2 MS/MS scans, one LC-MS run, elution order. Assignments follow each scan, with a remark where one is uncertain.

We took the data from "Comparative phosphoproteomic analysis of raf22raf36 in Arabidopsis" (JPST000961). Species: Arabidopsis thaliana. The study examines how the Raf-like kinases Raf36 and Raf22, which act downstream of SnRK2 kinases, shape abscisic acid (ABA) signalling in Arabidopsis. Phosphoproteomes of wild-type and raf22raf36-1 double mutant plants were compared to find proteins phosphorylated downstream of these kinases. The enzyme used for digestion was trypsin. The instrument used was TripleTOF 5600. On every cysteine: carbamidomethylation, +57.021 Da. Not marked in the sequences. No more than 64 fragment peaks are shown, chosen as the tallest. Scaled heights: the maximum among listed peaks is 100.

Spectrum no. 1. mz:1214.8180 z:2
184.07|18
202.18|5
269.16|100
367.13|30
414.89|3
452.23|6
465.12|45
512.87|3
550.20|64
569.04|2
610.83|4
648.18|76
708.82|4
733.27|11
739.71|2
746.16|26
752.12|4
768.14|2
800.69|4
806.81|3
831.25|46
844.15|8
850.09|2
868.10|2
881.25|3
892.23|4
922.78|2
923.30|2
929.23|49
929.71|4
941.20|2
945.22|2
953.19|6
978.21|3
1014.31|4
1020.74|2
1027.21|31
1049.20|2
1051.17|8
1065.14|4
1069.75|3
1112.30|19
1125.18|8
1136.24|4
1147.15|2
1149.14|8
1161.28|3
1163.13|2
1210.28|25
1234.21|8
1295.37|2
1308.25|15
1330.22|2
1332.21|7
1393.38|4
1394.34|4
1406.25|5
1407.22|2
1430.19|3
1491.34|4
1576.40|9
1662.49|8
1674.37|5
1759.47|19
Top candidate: unknown

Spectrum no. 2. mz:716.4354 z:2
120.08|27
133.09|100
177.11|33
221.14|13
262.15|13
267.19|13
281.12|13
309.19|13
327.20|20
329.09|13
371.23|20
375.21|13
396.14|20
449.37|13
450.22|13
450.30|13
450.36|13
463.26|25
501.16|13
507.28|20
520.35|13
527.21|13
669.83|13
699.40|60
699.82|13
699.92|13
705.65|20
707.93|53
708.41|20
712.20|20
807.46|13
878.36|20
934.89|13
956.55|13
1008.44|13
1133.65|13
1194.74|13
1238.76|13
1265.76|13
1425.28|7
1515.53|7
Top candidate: no reliable match